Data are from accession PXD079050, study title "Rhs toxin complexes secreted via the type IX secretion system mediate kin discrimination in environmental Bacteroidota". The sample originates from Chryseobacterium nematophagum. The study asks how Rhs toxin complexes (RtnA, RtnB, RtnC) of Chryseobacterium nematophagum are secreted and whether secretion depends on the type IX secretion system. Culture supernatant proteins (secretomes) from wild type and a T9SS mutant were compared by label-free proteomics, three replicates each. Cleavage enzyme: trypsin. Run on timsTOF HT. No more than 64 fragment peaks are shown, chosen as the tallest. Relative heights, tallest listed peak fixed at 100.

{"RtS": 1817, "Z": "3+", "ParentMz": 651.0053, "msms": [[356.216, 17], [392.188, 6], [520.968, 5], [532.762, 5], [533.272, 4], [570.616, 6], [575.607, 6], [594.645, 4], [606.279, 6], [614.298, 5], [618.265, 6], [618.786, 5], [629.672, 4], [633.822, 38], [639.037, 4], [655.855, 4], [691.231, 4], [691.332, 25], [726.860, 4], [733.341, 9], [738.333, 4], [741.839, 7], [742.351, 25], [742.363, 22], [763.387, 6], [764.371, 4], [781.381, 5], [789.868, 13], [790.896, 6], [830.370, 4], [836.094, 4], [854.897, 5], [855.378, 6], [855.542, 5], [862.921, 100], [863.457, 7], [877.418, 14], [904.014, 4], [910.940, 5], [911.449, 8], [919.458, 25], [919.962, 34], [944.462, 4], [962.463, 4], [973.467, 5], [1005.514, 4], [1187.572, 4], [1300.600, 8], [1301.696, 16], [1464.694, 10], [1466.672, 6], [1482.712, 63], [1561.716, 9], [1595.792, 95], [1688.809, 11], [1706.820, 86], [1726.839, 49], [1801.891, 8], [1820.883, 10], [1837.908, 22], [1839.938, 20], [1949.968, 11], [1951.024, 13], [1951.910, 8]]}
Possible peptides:
  IIEITDFNKNKNENMK (confident, 99%)
Chemical formula: C84H139N23O28S; Theoretical neutral mass: 1949.9881 Da; Share of listed intensity explained: 63%; Bond coverage: 9 of 15; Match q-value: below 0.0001
Fragment annotation: 763.39: y6, 877.42: y7, 1005.51: y8, 633.82: y10^2+, 691.33: y11^2+, 1482.71: y12, 741.84: y12^2+, 1595.79: y13, 862.92: y14^2+, 1837.91: y15, 919.46: y15^2+, 356.22: b3, 618.27: y5-17, 1464.69: y12-18, 733.34: y12-17^2+, 789.87: y13-17^2+, 1706.82: y14-18, 1820.88: y15-17, 910.94: y15-17^2+, 911.45: y15-17^2+ iso1, 919.96: y15^2+ iso1